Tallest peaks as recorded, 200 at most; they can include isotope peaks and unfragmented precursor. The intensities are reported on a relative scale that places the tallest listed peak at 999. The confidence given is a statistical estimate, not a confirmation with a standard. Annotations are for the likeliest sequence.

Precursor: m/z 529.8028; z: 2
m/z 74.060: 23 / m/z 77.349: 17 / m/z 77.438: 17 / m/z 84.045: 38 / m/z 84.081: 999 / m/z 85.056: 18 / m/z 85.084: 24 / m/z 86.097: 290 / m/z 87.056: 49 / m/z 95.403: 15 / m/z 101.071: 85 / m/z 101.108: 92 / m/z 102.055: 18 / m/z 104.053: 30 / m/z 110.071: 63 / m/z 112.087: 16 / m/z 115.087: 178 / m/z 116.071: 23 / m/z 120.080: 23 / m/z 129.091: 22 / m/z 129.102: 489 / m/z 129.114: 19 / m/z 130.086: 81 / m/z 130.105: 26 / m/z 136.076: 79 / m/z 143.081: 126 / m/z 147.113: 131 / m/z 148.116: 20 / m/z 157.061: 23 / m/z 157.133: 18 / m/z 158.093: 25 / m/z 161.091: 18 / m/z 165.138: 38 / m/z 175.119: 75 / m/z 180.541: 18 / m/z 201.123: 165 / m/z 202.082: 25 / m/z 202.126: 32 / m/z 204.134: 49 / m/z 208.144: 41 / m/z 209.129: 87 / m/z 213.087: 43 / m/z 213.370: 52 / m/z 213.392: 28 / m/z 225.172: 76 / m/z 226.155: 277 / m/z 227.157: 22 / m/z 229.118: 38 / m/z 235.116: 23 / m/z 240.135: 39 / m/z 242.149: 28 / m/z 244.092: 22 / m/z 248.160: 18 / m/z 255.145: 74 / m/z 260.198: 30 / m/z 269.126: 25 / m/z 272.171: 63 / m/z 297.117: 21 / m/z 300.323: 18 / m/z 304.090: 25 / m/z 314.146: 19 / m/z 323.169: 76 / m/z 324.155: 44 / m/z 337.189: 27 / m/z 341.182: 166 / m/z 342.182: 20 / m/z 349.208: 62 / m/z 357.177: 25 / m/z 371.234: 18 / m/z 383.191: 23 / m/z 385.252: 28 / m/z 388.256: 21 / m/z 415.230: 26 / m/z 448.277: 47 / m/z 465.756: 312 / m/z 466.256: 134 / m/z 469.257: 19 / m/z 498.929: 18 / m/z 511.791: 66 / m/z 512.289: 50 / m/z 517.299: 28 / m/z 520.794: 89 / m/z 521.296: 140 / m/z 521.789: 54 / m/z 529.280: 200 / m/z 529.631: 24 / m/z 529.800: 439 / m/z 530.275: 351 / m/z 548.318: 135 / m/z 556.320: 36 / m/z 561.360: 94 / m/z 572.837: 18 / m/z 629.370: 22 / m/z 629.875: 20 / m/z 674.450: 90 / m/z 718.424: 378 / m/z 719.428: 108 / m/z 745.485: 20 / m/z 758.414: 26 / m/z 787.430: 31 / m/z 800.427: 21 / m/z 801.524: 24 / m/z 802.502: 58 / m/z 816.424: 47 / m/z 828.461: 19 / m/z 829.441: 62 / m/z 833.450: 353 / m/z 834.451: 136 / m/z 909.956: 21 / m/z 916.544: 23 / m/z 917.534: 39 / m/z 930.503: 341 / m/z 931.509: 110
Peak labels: 175.119 (y1 +R); 272.171 (y2 +P); 385.252 (y3 +I); 548.318 (y4 +Y); 718.424 (y6 +GI); 833.450 (y7 +N(+0.98)); 930.503 (y8 +P); 465.756 (y8++); 226.155 (b2 +KP); 341.182 (b3 +N(+0.98)); 787.430 (b7); 158.093 (y1-NH3); 255.145 (y2-NH3); 816.424 (y7-NH3); 208.144 (b2-H2O); 209.129 (b2-NH3); 323.169 (b3-H2O); 324.155 (b3-NH3); 101.108 (a1); 520.794 (precursor-H2O++); 529.800 (precursor++); 213.087 (internal PN(+0.98)); 383.191 (internal PN(+0.98)GI); 84.081 (immonium K-NH3); 86.097 (immonium L/I); 112.087 (immonium R-NH3); 129.114 (immonium R); 136.076 (immonium Y); 85.084 (immonium K-NH3 isotope); 227.157 (b2 isotope); 342.182 (b3 isotope); 466.256 (y8++ isotope); 719.428 (y6 isotope); 834.451 (y7 isotope); 931.509 (y8 isotope)
Matches:
  KPN(+0.98)GIYIPR [high]
Calculated monoisotopic mass: 1057.5920 Da; Mass error: -0.9 ppm; Explained intensity: 56%; Observed mass: 1057.591 Da; Order not shown by the fragments: G4-I5

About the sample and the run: The biological source of the sample is Maribacter sp. MAR_2009_72. Experimental condition: strain: MAR_2009_72 (DSM 29384); material: cells; medium: HaHa_100V with 0.3 g/L casamino acids; treatment: galactose; dose: 2 g/L; time: harvest at OD600 0.25. The protein sample was treated with trypsin for digestion. For these measurements the instrument was Q Exactive HF and fragmentation was done by HCD.